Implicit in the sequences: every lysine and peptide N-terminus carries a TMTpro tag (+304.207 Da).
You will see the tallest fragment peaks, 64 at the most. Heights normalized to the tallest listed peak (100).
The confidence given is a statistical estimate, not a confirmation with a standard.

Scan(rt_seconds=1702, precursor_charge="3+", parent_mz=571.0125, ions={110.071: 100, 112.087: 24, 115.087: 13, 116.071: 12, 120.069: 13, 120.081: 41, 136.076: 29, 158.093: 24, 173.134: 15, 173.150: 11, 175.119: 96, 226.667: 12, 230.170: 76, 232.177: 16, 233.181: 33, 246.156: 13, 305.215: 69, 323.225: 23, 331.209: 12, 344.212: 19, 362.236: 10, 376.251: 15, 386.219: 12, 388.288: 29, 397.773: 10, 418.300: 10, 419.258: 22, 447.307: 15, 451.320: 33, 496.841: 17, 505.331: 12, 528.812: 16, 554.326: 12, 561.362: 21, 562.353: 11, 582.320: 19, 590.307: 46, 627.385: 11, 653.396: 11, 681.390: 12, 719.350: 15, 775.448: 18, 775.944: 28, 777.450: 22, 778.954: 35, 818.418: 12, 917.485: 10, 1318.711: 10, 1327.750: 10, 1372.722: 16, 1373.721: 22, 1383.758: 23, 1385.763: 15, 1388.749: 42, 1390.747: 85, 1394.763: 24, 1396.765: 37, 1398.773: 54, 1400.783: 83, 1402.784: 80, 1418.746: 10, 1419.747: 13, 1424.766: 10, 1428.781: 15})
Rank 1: GKVVEMQGVR
Reliability: confident
Mass error: +2.9 ppm
Intensity explained: 23%
Cleavages seen: 7 of 9
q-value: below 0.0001
Protein: Dyslexia-associated protein KIAA0319-like protein (KIAA0319L, Q8IZA0)
Location: 546-555
Species: Homo sapiens
Observed mass: 1710.016 Da
Order not shown by the fragments: M6-Q7, G8-V9
Fragment assignments: 112.087 (R-NH3 immonium), 158.093 (y1-NH3), 175.119 (y1), 305.215 (cleaved tag), 331.209 (y3), 362.236 (b1), 397.773 (b2++), 447.307 (b3++), 496.841 (b4++), 561.362 (b5++), 590.307 (y5), 719.350 (y6), 818.418 (y7), 917.485 (y8)

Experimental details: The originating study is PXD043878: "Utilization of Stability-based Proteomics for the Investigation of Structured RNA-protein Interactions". This sample is of Homo sapiens origin. The sample: strain: LNCaP; material: nuclear lysate. The digesting enzyme was trypsin. The measurements used Orbitrap Exploris 480 as the mass spectrometer and HCD for fragmentation.